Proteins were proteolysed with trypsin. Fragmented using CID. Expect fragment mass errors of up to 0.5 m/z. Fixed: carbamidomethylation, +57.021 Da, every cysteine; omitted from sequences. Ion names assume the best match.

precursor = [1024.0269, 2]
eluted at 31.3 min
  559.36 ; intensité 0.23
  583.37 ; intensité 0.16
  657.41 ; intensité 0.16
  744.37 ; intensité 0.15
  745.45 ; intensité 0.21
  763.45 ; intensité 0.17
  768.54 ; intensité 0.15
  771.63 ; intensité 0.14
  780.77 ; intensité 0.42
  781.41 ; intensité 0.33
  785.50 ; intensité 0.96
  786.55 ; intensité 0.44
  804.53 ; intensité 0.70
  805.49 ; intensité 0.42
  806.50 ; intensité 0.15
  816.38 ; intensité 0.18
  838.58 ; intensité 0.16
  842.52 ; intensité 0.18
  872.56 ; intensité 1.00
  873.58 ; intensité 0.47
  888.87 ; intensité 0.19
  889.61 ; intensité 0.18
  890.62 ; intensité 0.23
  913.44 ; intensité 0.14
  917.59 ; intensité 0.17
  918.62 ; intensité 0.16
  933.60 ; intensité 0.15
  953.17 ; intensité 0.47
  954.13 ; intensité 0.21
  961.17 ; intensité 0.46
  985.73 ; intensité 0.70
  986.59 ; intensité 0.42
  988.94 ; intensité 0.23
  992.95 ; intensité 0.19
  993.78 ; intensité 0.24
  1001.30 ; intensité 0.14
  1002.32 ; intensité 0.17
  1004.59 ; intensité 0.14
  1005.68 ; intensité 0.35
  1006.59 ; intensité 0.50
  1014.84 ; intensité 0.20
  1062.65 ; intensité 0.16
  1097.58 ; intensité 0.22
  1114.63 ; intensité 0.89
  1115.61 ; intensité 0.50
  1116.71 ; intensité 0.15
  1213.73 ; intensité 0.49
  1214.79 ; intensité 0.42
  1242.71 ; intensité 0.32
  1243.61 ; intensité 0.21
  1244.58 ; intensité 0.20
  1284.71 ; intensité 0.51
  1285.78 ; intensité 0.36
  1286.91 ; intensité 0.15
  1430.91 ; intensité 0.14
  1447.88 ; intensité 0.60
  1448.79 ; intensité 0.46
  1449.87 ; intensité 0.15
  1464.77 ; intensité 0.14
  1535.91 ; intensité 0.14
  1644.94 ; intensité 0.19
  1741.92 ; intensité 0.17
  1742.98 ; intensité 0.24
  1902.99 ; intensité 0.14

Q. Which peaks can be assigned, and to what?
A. 872.56 is y7; 785.50 is y6; 1114.63 is y9; 985.73 is y8; 1447.88 is y12; 1284.71 is y11; 1115.61 is y9 iso1; 1213.73 is y10; 873.58 is y7 iso1; 953.17 is y17^2; 1448.79 is y12 iso1; 786.55 is y6 iso1; 1214.79 is y10 iso1; 986.59 is y8 iso1; 1285.78 is y11 iso1; 781.41 is y13^2; 559.36 is y4; 1097.58 is y9-17; 745.45 is b8-18; 1644.94 is b16; 816.38 is b9-18; 763.45 is b8; 838.58 is y14^2; 1062.65 is b11; 583.37 is b7-17; 768.54 is y6-17; 933.60 is b10

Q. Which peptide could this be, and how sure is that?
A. AAGATDIYAVELSPERQQK
Confidence in the match: near certain

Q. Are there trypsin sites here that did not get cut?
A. 1 skipped, after R16.